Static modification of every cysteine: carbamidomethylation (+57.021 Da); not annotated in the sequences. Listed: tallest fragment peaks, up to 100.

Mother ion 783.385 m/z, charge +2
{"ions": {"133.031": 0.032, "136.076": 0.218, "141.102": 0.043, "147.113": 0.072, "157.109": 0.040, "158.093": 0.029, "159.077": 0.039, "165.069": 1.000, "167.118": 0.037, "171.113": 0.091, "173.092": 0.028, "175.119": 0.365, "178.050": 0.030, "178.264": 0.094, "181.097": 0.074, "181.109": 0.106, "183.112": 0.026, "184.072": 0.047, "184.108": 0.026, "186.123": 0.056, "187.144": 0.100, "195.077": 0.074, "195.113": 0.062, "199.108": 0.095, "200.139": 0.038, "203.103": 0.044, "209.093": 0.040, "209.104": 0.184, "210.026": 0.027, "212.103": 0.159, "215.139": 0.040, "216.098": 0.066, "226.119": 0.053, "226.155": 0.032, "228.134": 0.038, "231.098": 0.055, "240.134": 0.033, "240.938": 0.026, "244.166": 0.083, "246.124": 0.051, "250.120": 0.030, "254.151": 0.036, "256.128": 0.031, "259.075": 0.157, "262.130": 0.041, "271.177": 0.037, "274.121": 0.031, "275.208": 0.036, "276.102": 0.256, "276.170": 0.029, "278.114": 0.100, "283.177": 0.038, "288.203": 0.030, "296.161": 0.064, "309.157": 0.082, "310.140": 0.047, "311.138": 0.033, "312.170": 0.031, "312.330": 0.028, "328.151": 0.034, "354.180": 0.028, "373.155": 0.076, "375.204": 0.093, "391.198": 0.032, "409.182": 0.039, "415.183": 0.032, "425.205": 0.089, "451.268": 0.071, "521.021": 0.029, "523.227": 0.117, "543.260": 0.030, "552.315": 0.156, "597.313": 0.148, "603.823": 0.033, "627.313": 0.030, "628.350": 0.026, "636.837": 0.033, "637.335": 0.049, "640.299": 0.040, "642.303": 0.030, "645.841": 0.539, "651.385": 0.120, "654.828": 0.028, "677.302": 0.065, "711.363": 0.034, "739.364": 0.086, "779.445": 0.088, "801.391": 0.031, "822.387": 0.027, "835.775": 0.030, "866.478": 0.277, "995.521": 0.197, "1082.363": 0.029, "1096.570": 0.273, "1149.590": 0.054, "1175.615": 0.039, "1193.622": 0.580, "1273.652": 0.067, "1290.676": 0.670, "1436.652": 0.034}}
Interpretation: M[Oxidation]QPPTESQVTYLR
Reliability: 99%
Theoretical neutral mass: 1564.7555 Da
Share of listed intensity explained: 61%
Bond coverage: 11 of 12
Protein match: Probable ATP-dependent RNA helicase DHX37 (DHX37, Q8IY37)
Residues: 914-926
Residues the ladder does not order: M1-Q2
Explained peaks: 175.12 y1; 288.20 y2; 451.27 y3; 552.32 y4; 651.39 y5; 779.45 y6; 866.48 y7; 995.52 y8; 1096.57 y9; 1193.62 y10; 597.31 y10^2; 1290.68 y11; 645.84 y11^2; 276.10 b2; 373.16 b3; 157.11 y1-H2O; 158.09 y1-NH3; 271.18 y2-NH3; 1175.62 y10-H2O; 1273.65 y11-NH3; 636.84 y11-H2O^2; 212.10 b2-CH4SO; 259.08 b2-NH3; 309.16 b3-CH4SO; 167.12 internal-PP-CO; 171.11 internal-PT-CO; 181.10 internal-PT-H2O; 195.11 internal-PP; 199.11 internal-PT; 200.14 internal-QV-CO; 203.10 internal-TE-CO; 216.10 internal-SQ; 226.12 internal-QP; 228.13 internal-QV; 231.10 internal-TE; 296.16 internal-PPT; 310.14 internal-PTE-H2O; 328.15 internal-PTE; 415.18 internal-PTES; 425.21 internal-PPTE; 640.30 internal-PPTESQ; 136.08 imm(Y); 637.34 y11-H2O^2 isotope

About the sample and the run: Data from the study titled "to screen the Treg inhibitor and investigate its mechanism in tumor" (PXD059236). Sample origin: Homo sapiens. The sample: strain: HEK293T expressing RUNX1-Clu-Myc; genotype: overexpression of RUNX1-Clu-Myc; treatment: MG132 then Lanatoside C; dose: MG132 5 µM; time: MG132 1 h, then Lanatoside C 6 h. The proteins had been digested by trypsin. Acquisition: HCD on Orbitrap Fusion Lumos.